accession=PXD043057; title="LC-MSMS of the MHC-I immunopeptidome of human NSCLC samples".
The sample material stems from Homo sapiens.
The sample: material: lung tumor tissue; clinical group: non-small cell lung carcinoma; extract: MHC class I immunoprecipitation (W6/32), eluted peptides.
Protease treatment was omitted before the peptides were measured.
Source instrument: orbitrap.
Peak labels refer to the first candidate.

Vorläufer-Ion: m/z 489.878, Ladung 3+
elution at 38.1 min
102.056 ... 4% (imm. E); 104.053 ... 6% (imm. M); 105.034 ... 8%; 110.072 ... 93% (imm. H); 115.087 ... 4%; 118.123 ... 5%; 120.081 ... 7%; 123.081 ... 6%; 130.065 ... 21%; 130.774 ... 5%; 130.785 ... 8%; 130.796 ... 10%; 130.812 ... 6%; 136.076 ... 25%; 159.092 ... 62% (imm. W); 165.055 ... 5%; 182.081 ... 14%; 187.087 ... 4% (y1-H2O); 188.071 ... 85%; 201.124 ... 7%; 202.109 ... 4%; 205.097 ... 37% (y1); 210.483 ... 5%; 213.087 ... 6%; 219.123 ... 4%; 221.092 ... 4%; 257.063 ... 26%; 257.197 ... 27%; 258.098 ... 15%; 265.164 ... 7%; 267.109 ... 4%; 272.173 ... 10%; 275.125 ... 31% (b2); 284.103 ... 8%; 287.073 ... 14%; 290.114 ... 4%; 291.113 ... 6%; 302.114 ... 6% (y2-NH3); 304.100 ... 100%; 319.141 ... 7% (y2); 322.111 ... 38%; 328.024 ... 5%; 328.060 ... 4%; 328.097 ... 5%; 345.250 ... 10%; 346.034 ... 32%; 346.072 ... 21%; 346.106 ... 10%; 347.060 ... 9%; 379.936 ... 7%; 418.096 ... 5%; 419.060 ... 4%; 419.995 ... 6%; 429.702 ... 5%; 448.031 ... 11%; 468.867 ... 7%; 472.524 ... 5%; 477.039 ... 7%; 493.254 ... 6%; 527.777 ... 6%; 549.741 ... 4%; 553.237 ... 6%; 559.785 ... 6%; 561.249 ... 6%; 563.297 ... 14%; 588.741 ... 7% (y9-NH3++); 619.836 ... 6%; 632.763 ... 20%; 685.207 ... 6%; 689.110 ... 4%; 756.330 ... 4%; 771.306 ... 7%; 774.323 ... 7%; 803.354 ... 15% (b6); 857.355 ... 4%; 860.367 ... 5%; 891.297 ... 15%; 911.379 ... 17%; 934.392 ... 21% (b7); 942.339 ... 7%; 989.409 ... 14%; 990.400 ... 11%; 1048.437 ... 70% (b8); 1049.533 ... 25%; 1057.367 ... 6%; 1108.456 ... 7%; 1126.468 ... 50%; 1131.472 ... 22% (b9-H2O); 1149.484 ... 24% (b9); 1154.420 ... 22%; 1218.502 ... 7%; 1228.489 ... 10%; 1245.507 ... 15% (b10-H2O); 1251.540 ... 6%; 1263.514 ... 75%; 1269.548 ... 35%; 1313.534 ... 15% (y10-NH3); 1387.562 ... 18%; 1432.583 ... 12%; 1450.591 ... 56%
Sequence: HHEDRQMNTNW 0.99
Mods: none; Elemental formula: C60H86N22O20S; Theoretical neutral mass: 1466.6109 Da; Explained intensity: 28%; Cleavages seen: 6 of 10